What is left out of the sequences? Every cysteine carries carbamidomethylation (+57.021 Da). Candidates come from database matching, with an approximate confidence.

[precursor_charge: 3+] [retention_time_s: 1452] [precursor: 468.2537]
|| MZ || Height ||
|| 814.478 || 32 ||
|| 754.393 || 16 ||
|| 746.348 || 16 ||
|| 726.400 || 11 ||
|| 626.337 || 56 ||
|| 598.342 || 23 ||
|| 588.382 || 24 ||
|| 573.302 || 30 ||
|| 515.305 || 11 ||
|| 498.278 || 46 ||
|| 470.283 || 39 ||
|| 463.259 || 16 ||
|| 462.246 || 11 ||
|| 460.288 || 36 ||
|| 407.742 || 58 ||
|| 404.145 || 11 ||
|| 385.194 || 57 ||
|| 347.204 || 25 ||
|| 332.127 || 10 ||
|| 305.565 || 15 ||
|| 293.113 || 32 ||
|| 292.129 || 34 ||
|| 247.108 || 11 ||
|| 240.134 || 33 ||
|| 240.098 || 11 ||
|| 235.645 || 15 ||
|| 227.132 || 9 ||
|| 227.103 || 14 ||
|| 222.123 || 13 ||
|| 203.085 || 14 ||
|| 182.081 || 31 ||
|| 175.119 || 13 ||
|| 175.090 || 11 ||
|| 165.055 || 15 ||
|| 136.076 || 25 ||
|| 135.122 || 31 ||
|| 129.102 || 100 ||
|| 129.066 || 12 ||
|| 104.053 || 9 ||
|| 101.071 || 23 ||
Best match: EKMAEPEKLTAR
Estimated confidence: fairly confident, 90%
Mods: none; Molecular formula: C59H103N17O20S; Bond coverage: 6 of 11; Source protein: Sushi repeat-containing protein SRPX2 (Srpx2, Q8R054); Measured neutral mass: 1401.739 Da
Ions assigned: 104.053 (imm(M)) | 175.119 (y(1)) | 240.134 (b(2)-H2O) | 332.127 (MAE internal) | 347.204 (y(3)) | 407.742 (y(7) 2+) | 460.288 (y(4)) | 462.246 (precursor-H2O 3+) | 463.259 (y(8)-H2O 2+) | 573.302 (y(10) 2+) | 588.382 (y(5)) | 814.478 (y(7))

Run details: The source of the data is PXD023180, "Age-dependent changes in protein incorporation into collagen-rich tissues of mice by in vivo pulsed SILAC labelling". Sample source (organism): Mus musculus. Sample conditions: treatment: pulsed SILAC heavy lysine diet. Enzymatic digestion was performed using trypsin. The data were collected using HCD fragmentation.